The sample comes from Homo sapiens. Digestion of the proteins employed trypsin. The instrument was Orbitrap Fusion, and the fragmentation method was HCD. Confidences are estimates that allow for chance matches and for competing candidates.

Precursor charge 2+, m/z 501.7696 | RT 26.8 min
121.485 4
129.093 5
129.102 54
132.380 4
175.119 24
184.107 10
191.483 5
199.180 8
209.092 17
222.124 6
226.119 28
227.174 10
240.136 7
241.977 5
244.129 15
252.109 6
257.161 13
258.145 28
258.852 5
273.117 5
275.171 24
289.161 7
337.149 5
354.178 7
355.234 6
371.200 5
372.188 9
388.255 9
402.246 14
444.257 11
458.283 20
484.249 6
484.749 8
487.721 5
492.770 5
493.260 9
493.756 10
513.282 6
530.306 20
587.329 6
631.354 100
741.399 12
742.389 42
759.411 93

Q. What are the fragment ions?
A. 175.119 y1, 289.161 y2, 402.246 y3, 530.306 y4, 631.354 y5, 759.411 y6, 444.257 y7(2+), 244.129 b2, 372.188 b3, 513.282 y4-NH3, 741.399 y6-H2O, 742.389 y6-NH3, 371.200 y6-H2O(2+), 226.119 b2-H2O, 354.178 b3-H2O, 492.770 precursor-H2O(2+), 493.260 precursor-NH3(2+), 257.161 internal KQ

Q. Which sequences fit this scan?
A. DKQTQLNR 0.99

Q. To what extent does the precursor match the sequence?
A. The m/z should be 501.7700 in theory, so the error is -0.8 ppm.

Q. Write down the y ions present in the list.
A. y1, y2, y3, y4, y5, y6 and y7.

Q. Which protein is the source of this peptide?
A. RNA-binding protein 10 (RBM10, P98175), residues 336 to 343.

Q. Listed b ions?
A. b2 and b3.